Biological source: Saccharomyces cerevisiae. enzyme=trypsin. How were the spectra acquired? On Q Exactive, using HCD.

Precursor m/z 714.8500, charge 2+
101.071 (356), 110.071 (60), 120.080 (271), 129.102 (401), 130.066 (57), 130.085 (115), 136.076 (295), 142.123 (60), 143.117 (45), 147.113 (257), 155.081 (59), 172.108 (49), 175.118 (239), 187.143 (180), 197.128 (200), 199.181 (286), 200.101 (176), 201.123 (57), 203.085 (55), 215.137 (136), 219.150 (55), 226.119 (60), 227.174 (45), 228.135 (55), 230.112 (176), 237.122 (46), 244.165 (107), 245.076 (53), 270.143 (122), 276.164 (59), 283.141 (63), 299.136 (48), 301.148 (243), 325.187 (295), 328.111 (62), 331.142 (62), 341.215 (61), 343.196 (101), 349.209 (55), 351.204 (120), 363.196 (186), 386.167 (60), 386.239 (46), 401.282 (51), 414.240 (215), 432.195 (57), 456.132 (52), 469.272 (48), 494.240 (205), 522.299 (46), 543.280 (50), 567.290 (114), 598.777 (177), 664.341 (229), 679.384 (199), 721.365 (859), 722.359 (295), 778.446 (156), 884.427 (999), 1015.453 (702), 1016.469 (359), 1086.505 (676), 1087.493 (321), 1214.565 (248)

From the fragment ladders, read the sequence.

Neutral mass 1427.685 Da (precursor m/z 714.8500, 2+).

y series, read from the C-terminus, beginning at water plus a proton (19.018):
y1 175.118: +156.100 = R
y2 276.164: +101.046 = T
y3 363.196: +87.032 = S
y4 494.240: +131.044 = M
y6 664.341: +170.101 = perhaps A + V, or G + L/I (order unknown)
y7 721.365: +57.024 = G
y8 884.427: +163.062 = Y
y9 1015.453: +131.026 = M
y10 1086.505: +71.052 = A
y11 1214.565: +128.060 = Q
Subtracting the last y ion from MH+: 214.13 = perhaps L/I + T (order unknown)

b-ion series, N-terminus onward, starting at 1.007 (a proton):
b2 215.137: +214.130 = perhaps L/I + T (order unknown)
b3 343.196: +128.059 = Q
b4 414.240: +71.044 = A

From these steps alone: [gap 214.130]QAMYG[gap 170.101]MSTR.

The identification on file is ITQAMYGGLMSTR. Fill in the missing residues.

214.130 Da is IT, whose residues add up to 214.132.
170.101 Da is GL, whose residues add up to 170.106.
Its calculated mass is 1427.690 Da, and the precursor gives 1427.685.

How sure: 0.99
Explained peaks: 175.118 is y1, 276.164 is y2, 363.196 is y3, 494.240 is y4, 664.341 is y6, 721.365 is y7, 884.427 is y8, 1015.453 is y9, 1086.505 is y10, 1214.565 is y11, 215.137 is b2, 343.196 is b3, 414.240 is b4, 598.777 is y11-H2O 2+, 197.128 is b2-H2O, 325.187 is b3-H2O, 187.143 is a2, 386.239 is a4, 172.108 is internal-QA-CO, 200.101 is internal-QA, 203.085 is internal-AM, 228.135 is internal-GGL, 230.112 is internal-TQ, 283.141 is internal-TQA-H2O, 301.148 is internal-TQA, 331.142 is internal-QAM, 101.071 is immonium Q, 136.076 is immonium Y